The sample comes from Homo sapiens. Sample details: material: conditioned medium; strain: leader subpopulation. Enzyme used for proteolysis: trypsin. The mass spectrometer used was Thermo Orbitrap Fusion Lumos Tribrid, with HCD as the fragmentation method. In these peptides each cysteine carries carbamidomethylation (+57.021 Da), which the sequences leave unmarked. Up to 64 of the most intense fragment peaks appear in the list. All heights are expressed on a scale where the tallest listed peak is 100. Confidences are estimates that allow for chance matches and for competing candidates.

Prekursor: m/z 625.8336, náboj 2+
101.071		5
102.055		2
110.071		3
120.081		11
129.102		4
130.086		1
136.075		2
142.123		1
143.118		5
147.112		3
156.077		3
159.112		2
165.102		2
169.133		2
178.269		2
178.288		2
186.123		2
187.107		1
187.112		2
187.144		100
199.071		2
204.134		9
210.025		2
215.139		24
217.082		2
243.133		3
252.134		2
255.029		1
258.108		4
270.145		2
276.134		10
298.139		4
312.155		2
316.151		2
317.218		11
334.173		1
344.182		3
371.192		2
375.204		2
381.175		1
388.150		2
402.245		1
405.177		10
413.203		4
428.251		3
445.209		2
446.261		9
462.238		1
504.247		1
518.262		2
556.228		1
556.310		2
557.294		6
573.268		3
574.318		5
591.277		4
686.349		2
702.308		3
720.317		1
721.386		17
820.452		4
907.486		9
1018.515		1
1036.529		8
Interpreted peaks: y1 +K = 147.11, y2 +G = 204.13, y3 +L = 317.22, y4 +E = 446.26, y5 +Q = 574.32, y6 +F = 721.39, y7 +V = 820.45, y8 +S = 907.49, y9 +E = 1036.53, b2 +TL = 215.14, b3 +E = 344.18, y1-H2O = 129.10, y1-NH3 = 130.09, y2-H2O = 186.12, y2-NH3 = 187.11, y4-H2O = 428.25, y5-H2O = 556.31, y5-NH3 = 557.29, y9-H2O = 1018.52, b4-H2O = 413.20, a2 = 187.14, internal ES-H2O = 199.07, internal ES = 217.08, internal LE = 243.13, internal QE = 258.11, internal FQ = 276.13, internal ESV-H2O = 298.14, internal ESV = 316.15, internal SVF = 334.17, internal QEL = 371.19, internal VFQ = 375.20, internal FQE = 405.18, internal VFQE = 504.25, internal FQEL = 518.26, imm. Q = 101.07, imm. E = 102.06, imm. F = 120.08
Hits:
* TLESVFQELGK (prob. 0.99)
Elemental formula: C56H91N13O19; Cleavages seen: 9 of 10; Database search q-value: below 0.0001; Protein's organism: Homo sapiens; Observed mass: 1249.653 Da